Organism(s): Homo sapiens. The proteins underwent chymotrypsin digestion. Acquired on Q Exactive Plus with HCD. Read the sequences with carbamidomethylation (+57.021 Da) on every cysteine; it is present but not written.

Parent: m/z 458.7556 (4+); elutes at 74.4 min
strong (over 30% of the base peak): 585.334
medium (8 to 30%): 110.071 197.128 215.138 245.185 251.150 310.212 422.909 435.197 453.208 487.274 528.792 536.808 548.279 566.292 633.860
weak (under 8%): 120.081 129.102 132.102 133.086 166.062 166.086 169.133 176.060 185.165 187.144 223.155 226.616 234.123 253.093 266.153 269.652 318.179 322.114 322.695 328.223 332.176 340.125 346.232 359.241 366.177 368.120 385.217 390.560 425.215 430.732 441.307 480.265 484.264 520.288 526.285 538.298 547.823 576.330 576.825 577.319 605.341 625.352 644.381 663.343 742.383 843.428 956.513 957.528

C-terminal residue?
Leucine or isoleucine, symbol L/I.

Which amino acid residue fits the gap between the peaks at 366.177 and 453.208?
It works out to 87.031, which fits serine (S) (residue mass 87.032).

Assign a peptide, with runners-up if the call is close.
IHDSLPPVLTDRERAL (prob. 99%)

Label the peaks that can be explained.
immonium H: 110.071
y1: 132.102
internal PV-CO: 169.133
internal LT-CO: 187.144
internal PV: 197.128
internal LT: 215.138
a2: 223.155
b2: 251.150
internal HD: 253.093
internal PVL: 310.212
internal HDS-H2O: 322.114
y5^2: 322.695
b6^2: 332.176
internal HDS: 340.125
y3: 359.241
b3: 366.177
y10^3: 390.560
y11^3: 422.909
a4: 425.215
y7^2: 430.732
b4-H2O: 435.197
b4: 453.208
y8^2: 487.274
internal PVLTD: 526.285
y9^2: 536.808
a5: 538.298
b5-H2O: 548.279
b5: 566.292
y10-H2O^2: 576.330
y10-NH3^2: 576.825
y10^2: 585.334
y11-NH3^2: 625.352
y11^2: 633.860
y5: 644.381
b6: 663.343
b7-H2O: 742.383
y7-NH3: 843.428
y8-NH3: 956.513

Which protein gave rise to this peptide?
Ribosomal oxygenase 1 (RIOX1, Q9H6W3), residues 506 to 521.

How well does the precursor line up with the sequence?
Calculation gives m/z 458.7561, hence an error of -1.0 ppm.

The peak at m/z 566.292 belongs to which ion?
The peak at m/z 566.292 is b5: the first 5 residues (IHDSL), charge 1+.